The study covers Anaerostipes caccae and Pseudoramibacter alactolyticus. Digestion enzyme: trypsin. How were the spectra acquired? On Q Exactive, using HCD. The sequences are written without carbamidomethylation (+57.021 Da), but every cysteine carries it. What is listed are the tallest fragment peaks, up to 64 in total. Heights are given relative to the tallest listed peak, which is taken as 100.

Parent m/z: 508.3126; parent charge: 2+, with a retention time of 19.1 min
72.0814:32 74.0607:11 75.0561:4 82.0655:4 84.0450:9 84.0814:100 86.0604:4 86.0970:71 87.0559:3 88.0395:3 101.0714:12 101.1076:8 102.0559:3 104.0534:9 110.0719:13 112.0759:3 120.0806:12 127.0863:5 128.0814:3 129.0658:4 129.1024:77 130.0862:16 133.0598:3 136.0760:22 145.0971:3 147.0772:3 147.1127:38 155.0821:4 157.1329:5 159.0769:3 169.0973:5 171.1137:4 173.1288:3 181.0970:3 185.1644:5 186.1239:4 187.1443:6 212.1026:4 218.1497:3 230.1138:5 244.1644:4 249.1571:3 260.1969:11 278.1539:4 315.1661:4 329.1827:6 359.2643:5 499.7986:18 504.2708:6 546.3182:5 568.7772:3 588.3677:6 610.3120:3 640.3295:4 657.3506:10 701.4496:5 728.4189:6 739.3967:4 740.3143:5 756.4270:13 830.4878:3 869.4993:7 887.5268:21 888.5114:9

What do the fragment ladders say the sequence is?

Taking the precursor at m/z 508.3126 with its charge of 2+, we get a neutral mass of 1014.611 Da.

y series | from C-terminus | start H2O + H+ (19.018):
y1 147.1127: +128.0949 = K
y2 260.1969: +113.0842 = L/I
y3 359.2643: +99.0674 = V
y5 588.3677: +229.1034 = a gap that could be Q + T
y6 701.4496: +113.0819 = L/I
y7 830.4878: +129.0382 = E
y8 887.5268: +57.0390 = G
From the final y ion to the whole peptide (MH+): 128.09 = K

b-ion series, N-terminus onward, starting at 1.007 (a proton):
b2 186.1239: +185.1166 = a gap that could be G + K
b3 315.1661: +129.0422 = E
b ion 657.3506: +342.1845 = a gap that could be R + W
b ion 756.4270: +99.0764 = V
b ion 869.4993: +113.0723 = L/I
How far from the last b ion to MH+ minus water? 128.11 = K

Sequence with mass gaps: KGEL[229.1034 Da]VLK. I and L are not distinguished.

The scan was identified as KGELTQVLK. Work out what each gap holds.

229.1034 Da is TQ, whose residues add up to 229.106.
The whole peptide comes to 1014.607 Da, against 1014.611 measured.

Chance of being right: 99%
Peaks accounted for: 147.11 = y1, 260.20 = y2, 359.26 = y3, 244.16 = y4^2, 588.37 = y5, 701.45 = y6, 830.49 = y7, 887.53 = y8, 186.12 = b2, 315.17 = b3, 657.35 = b6, 329.18 = b6^2, 756.43 = b7, 869.50 = b8, 129.10 = y1-H2O, 130.09 = y1-NH3, 169.10 = b2-NH3, 640.33 = b6-NH3, 739.40 = b7-NH3, 101.11 = a1, 499.80 = prec-NH3^2, 212.10 = int TQ-H2O, 230.11 = int TQ, 72.08 = immonium V, 74.06 = immonium T, 84.05 = immonium E-H2O, 84.08 = immonium K-NH3, 86.10 = immonium L/I, 101.07 = immonium Q, 102.06 = immonium E